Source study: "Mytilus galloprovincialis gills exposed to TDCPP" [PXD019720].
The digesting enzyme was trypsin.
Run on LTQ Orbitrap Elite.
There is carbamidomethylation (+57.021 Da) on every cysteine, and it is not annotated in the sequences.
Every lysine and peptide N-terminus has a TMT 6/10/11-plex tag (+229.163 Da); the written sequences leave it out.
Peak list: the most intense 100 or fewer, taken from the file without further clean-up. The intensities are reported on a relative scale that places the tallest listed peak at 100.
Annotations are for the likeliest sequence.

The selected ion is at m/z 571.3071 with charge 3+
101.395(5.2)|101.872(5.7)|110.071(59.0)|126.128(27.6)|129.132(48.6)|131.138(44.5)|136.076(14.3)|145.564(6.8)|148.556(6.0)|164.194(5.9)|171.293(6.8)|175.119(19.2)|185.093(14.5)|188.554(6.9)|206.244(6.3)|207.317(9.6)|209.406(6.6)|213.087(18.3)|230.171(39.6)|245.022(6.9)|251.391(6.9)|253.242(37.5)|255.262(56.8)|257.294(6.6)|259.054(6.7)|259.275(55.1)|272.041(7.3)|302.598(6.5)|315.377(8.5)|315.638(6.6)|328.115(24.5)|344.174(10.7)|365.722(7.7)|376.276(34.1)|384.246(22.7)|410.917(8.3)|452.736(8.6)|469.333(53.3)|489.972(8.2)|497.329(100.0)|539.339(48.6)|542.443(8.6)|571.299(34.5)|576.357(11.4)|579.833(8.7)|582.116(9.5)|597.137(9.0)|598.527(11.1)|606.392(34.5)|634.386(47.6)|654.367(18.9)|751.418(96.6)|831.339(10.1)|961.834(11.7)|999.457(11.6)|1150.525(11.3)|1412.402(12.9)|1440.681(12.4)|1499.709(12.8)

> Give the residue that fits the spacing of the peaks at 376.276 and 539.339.
The distance between the peaks is 163.063, which fits the residue mass of tyrosine (Y), 163.063.

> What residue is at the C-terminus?
Lysine (K)

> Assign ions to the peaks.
{"376.276": "y1 +K", "539.339": "y2 +Y", "654.367": "y3 +D", "751.418": "y4 +P", "384.246": "b2 +PG", "497.329": "b3 +I", "634.386": "b4 +H", "469.333": "a3", "606.392": "a4", "185.093": "internal PD-CO", "213.087": "internal PD", "328.115": "internal PDD", "110.071": "H immonium", "136.076": "Y immonium", "230.171": "tag ion", "126.128": "reporter", "129.132": "reporter", "131.138": "reporter"}

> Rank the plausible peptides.
1. PGIHPDDPDYK (high)